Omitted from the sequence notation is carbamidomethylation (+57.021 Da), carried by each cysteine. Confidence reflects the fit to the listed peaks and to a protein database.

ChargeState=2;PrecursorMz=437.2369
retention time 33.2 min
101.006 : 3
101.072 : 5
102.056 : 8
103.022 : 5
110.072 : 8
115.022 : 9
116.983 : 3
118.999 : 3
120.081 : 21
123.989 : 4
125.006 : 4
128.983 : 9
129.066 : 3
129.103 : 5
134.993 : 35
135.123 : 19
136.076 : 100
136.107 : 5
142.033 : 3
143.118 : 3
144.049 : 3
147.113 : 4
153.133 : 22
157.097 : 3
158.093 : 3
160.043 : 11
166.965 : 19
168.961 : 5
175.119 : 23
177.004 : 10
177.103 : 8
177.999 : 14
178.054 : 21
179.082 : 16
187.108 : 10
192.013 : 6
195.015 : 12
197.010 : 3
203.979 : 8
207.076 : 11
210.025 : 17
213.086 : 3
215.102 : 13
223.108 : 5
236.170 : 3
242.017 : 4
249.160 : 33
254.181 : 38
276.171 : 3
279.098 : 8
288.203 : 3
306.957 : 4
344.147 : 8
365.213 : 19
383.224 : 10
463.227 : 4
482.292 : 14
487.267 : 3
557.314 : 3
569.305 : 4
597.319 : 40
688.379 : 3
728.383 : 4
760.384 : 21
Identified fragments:
  102.06 immonium E
  135.12 y1-H2O
  136.08 immonium Y
  136.11 y1-NH3
  153.13 y1
  187.11 internal DV-CO
  215.10 internal DV
  236.17 y2-H2O
  249.16 a2
  254.18 y2
  279.10 internal YD
  344.15 internal DVE
  365.21 y3-H2O
  383.22 y3
  482.29 y4
  597.32 y5
  760.38 y6
Interpretation: LYDVETK(+6.02) (confidence 99%)
Mods: a heavy SILAC label on K7 | Calculated mass: 872.4587 Da | Precursor error: +0.7 ppm | Share of listed intensity explained: 50% | Bond coverage: 6 of 6 | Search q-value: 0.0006 | Precursor neutral mass: 872.459 Da | Residues whose order the peaks leave open: none

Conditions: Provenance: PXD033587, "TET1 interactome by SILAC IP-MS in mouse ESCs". The sample is from Mus musculus. Recorded for this sample: material: embryonic stem cells; silac mix: Tet1 FLAG IP (light) vs empty vector IP (heavy). Proteins were digested with trypsin. Peptides were fragmented with HCD and the spectra were recorded on LTQ Orbitrap Velos.